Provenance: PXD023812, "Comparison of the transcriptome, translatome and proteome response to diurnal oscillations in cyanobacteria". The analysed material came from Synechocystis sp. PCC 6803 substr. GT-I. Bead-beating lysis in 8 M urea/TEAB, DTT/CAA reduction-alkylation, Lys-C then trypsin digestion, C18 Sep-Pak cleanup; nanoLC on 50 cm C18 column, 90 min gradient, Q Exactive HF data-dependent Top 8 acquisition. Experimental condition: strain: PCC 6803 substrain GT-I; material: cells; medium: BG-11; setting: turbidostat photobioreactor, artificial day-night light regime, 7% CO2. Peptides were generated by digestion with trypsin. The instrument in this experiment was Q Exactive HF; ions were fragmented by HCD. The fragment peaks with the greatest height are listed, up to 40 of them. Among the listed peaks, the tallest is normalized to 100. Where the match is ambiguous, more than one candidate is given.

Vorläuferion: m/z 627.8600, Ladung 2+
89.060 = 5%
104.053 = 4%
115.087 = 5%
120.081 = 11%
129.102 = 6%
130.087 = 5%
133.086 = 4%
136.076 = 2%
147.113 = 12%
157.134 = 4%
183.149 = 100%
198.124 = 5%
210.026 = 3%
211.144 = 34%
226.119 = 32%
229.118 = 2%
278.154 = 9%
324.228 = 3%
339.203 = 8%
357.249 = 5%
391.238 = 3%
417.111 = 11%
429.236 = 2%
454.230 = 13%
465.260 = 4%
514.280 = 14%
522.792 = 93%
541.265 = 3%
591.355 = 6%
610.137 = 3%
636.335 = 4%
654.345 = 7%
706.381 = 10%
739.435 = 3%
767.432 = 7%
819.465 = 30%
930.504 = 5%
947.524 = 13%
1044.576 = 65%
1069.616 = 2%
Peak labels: {"imm. M": 104.053, "y1-H2O": 129.102, "y1-NH3": 130.087, "y1": 147.113, "a2": 183.149, "internal PQ-CO": 198.124, "b2": 211.144, "internal PQ": 226.119, "internal LD": 229.118, "y2": 278.154, "internal IPQ": 339.203, "y3": 391.238, "internal LDSL": 429.236, "internal PQLD": 454.230, "y8-H2O^2": 465.260, "y9-NH3^2": 514.280, "y9^2": 522.792, "internal PQLDS": 541.265, "y5": 591.355, "internal PQLDSL": 654.345, "y6": 706.381, "y7": 819.465, "y8-NH3": 930.504, "y8": 947.524, "y9": 1044.576}
Best match: PIPQLDSLLMK
Confidence: secure, 99%
Mods: none; Formula: C57H99N13O16S; Mass error: +0.1 ppm; Backbone bonds with an ion: 8 of 10; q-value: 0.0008; Protein match: Fructose-bisphosphate aldolase class 1 (fda, P74309); Position in protein: 124-134; Precursor neutral mass: 1253.705 Da; Residues the ladder does not order: P1-I2, S7-L8